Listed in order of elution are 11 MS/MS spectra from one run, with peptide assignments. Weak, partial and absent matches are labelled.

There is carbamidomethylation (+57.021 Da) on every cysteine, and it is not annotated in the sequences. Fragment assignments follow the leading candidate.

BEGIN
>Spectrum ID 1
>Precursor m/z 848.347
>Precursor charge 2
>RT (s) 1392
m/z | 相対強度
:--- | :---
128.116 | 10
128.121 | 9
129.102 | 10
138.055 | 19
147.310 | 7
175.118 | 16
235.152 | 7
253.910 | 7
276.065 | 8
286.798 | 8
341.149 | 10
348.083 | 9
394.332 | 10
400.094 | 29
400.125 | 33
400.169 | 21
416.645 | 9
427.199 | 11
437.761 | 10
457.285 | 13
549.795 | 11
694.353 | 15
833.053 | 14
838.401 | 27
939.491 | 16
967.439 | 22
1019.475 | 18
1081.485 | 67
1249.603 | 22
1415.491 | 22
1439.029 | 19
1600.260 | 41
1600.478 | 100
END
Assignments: 1019.48 is y8, 175.12 is y1, 457.29 is y4, 276.07 is b2
Interpretation: CDTEGNCIECPGKR
Estimated probability: 90%
Modifications: only the fixed ones | Monoisotopic mass: 1694.6811 Da | Bond coverage: 4 of 13 | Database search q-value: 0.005

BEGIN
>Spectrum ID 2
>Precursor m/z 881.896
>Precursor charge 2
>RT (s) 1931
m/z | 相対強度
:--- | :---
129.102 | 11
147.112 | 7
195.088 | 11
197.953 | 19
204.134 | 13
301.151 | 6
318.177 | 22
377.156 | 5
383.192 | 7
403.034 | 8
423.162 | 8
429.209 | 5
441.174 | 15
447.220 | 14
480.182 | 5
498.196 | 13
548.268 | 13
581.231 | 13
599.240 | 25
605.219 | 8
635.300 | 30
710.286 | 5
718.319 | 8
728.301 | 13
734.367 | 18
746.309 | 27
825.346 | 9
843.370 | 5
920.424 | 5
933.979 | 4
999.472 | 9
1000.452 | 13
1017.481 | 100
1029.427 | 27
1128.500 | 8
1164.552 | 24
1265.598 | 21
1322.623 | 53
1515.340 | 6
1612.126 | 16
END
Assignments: 1017.48 is y10, 1322.62 is y13, 635.30 is y6, 1029.43 is b10, 746.31 is b7, 599.24 is b6, 1164.55 is y11, 318.18 is y3, 1265.60 is y12, 734.37 is y7, 441.17 is b4, 447.22 is y4, 581.23 is b6-H2O, 498.20 is b5, 728.30 is b7-H2O, 548.27 is y5, 204.13 is y2, 1000.45 is y10-NH3, 195.09 is internal-HG, 129.10 is y1-H2O, 825.35 is b8-H2O, 999.47 is y10-H2O, 1128.50 is b11, 718.32 is a7, 423.16 is b4-H2O, 147.11 is y1, 383.19 is internal-PGEV, 301.15 is y3-NH3, 480.18 is b5-H2O, 920.42 is y9, 429.21 is y4-H2O, 843.37 is b8
Interpretation: DSTHGTFPGEVSTENGK
Estimated probability: 99%
Modifications: none | Monoisotopic mass: 1761.7806 Da | Bond coverage: 12 of 16 | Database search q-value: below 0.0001

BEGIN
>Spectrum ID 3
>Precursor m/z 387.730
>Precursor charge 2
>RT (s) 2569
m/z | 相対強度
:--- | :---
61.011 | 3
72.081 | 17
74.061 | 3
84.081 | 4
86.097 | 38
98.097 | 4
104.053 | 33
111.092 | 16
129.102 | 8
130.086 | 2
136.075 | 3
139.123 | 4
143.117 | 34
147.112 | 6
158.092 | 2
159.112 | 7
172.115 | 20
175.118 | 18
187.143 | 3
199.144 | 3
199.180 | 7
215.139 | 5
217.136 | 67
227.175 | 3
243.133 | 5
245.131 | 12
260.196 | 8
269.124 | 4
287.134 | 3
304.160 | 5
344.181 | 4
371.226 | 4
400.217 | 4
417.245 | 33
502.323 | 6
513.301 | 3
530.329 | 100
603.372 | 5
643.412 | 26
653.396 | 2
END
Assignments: 530.33 is y5, 217.14 is a2, 86.10 is immonium L/I, 417.25 is y4, 104.05 is immonium M, 72.08 is immonium V, 245.13 is b2, 129.10 is y1-H2O, 147.11 is y1, 400.22 is y4-NH3, 84.08 is immonium K-NH3, 513.30 is y5-NH3, 130.09 is y1-NH3
Interpretation: IMLGVNK
Estimated probability: 80%
Runners-up: something else 20%

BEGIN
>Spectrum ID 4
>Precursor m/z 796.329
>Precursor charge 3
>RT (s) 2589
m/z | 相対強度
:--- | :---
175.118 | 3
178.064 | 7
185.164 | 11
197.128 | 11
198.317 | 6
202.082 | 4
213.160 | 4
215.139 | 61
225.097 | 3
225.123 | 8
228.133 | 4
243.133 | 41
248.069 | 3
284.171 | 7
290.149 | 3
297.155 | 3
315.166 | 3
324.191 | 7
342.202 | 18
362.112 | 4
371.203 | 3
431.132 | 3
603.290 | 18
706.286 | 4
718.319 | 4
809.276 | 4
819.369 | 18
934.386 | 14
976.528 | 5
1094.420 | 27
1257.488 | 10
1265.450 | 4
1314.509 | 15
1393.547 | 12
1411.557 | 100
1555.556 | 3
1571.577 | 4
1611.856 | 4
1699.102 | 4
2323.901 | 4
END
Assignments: 1411.56 is y12, 215.14 is a2, 243.13 is b2, 1094.42 is y9, 342.20 is b3, 603.29 is y5, 819.37 is y7, 1314.51 is y11, 934.39 is y8, 1393.55 is y12-H2O, 185.16 is internal-IV-CO, 1257.49 is y10, 225.12 is b2-H2O, 324.19 is b3-H2O, 284.17 is y2, 706.29 is y12(2+), 718.32 is y6, 362.11 is internal-NSC, 202.08 is internal-NS, 213.16 is internal-IV, 228.13 is internal-IN, 1571.58 is y13, 315.17 is internal-INS, 371.20 is y3, 225.10 is internal-SH, 297.16 is internal-INS-H2O, 248.07 is internal-SC
Interpretation: EIVINSCCPGYCDTDMTSHK
Estimated probability: 99%
Modifications: only the fixed ones | Monoisotopic mass: 2385.9698 Da | Bond coverage: 13 of 19 | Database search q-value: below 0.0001 | From protein: carbonyl reductase (NADPH) (G4VQT7)

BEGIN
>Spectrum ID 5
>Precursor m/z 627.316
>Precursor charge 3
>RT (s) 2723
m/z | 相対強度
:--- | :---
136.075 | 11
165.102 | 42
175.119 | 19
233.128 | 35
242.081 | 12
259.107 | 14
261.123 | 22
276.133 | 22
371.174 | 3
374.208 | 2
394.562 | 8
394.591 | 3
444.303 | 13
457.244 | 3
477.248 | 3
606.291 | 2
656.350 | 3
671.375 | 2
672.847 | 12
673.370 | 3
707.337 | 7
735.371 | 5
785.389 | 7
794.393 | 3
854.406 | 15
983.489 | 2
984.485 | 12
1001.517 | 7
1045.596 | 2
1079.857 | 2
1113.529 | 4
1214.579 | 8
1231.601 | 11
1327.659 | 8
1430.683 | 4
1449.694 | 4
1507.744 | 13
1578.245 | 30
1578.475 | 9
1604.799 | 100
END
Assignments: 1604.80 is y13, 233.13 is internal-PY-CO, 261.12 is internal-PY, 276.13 is b2, 175.12 is y1, 259.11 is b2-NH3, 1507.74 is y12, 444.30 is y3, 672.85 is y11(2+), 984.49 is y8-NH3, 136.08 is immonium Y, 1231.60 is y10, 1214.58 is y10-NH3, 1327.66 is y11-NH3, 785.39 is y6-NH3, 1001.52 is y8, 1113.53 is y9-NH3, 794.39 is y13-NH3(2+), 656.35 is y5-NH3, 673.37 is y5, 374.21 is internal-PYL
Interpretation: FQPYLTEAQENDLRR
Estimated probability: 99%
Modifications: none | Monoisotopic mass: 1878.9224 Da | Bond coverage: 8 of 14 | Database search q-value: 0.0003 | From protein: Fructose-bisphosphate aldolase (P53442)

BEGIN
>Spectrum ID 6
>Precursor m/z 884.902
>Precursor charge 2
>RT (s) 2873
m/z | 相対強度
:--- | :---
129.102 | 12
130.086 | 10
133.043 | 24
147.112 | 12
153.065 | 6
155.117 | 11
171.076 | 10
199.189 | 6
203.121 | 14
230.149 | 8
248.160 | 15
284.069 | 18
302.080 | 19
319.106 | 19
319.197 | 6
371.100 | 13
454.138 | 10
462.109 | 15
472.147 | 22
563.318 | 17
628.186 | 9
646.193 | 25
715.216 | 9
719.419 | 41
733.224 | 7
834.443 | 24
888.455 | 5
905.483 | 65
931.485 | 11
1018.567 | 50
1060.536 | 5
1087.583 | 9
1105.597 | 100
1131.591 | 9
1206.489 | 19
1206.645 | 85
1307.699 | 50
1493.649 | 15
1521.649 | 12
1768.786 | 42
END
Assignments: 1493.65 is y14, 248.16 is y2, 1521.65 is b14, 129.10 is y1-H2O, 147.11 is y1, 130.09 is y1-NH3, 230.15 is y2-H2O
Interpretation: KM(+15.99)SDDNQSQSAAEITK
Estimated probability: 60%
Runners-up: something else 40%

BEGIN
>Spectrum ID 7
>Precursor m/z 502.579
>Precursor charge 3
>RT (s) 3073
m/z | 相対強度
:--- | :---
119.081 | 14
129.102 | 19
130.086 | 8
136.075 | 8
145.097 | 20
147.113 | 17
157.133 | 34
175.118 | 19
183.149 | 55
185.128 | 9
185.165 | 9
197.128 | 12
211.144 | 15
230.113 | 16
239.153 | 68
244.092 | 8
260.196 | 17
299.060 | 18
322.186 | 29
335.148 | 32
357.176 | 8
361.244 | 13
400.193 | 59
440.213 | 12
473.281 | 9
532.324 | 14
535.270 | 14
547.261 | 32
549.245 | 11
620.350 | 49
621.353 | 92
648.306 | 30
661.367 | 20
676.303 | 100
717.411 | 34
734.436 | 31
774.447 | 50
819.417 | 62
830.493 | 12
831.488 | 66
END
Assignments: 335.15 is y2, 175.12 is y1, 549.25 is y4, 185.17 is a2
Interpretation: LVNIDSSDIVDCR
Estimated probability: 90%
Modifications: only the fixed ones | Monoisotopic mass: 1504.7192 Da | Bond coverage: 3 of 12 | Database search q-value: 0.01
Likely also present: RQDFEINELTIK/3 at m/z 502.60, with 147.11 is y1, 260.20 is y2, 361.24 is y3, 400.19 is b3, 547.26 is b4, 676.30 is b5, 717.41 is y6, 830.49 is y7

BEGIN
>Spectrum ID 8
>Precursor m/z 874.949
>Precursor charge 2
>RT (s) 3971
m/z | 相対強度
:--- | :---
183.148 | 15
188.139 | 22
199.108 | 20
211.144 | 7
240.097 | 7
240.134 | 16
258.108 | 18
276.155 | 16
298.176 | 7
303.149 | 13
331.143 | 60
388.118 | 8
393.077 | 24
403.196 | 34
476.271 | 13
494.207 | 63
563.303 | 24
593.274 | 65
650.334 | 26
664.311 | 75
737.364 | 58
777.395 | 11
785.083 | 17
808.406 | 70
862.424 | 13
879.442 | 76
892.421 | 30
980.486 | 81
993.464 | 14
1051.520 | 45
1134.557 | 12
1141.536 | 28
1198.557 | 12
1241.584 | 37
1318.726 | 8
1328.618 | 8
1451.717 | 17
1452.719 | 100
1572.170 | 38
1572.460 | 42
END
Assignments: 1241.58 is y11, 199.11 is b2, 1451.72 is y13, 993.46 is y9, 862.42 is y8, 298.18 is b3
Interpretation: TPVPITFMGTDDSIVR
Estimated probability: 90%
Modifications: none | Monoisotopic mass: 1747.8815 Da | Bond coverage: 5 of 15 | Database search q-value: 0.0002

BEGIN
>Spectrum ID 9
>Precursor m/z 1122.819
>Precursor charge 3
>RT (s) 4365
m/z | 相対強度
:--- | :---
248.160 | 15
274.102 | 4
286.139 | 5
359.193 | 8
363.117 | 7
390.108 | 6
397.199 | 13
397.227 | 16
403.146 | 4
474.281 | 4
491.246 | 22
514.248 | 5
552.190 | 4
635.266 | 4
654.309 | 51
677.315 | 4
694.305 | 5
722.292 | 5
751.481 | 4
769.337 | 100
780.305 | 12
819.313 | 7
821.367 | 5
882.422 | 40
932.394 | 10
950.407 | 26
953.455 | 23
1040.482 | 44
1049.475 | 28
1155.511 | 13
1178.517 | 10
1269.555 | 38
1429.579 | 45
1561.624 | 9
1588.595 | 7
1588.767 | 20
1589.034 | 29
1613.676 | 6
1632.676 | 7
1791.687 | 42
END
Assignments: 769.34 is y6, 654.31 is y5, 1429.58 is y12, 1040.48 is y9, 1791.69 is y15, 882.42 is y7, 1269.56 is y11, 1049.48 is b10, 950.41 is b9, 953.46 is y8, 491.25 is y4, 248.16 is y2, 1155.51 is y10, 780.31 is b7, 932.39 is b9-H2O, 1178.52 is b11, 359.19 is y3-H2O, 363.12 is internal-CAM, 819.31 is b8-H2O, 1613.68 is y14-H2O, 390.11 is internal-CND, 286.14 is internal-DGL, 274.10 is internal-ESG, 403.15 is internal-ESGE
Interpretation: VESGEYDGLVEVANICAMCNDSAIDYNETK
Estimated probability: 99%
Modifications: only the fixed ones | Monoisotopic mass: 3365.4374 Da | Bond coverage: 15 of 29 | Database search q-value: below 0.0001

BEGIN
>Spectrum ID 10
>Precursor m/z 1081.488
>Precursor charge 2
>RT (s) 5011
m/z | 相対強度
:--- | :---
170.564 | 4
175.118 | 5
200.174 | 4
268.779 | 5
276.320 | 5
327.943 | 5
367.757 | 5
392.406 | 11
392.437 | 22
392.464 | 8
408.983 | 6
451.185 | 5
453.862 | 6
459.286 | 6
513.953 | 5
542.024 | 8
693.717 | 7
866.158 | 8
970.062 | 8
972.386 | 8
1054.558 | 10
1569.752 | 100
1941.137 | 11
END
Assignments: no assignments
Interpretation: no confident match

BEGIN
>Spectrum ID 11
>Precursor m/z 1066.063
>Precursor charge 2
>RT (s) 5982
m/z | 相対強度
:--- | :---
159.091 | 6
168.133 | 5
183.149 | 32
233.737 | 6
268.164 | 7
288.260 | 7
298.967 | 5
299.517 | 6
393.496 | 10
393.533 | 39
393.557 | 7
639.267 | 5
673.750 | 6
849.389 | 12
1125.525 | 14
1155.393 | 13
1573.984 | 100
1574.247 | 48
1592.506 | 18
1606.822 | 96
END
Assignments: no assignments
Interpretation: unknown

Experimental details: The sample was prepared from Schistosoma mansoni. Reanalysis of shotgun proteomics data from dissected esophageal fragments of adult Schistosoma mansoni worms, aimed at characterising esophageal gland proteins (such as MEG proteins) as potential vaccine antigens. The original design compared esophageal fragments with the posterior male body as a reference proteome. Recorded for this sample: material: esophageal fragment of adult worm; time: adult, 45 days after mouse infection. The digesting enzyme was trypsin. MS instrument: Q Exactive HF.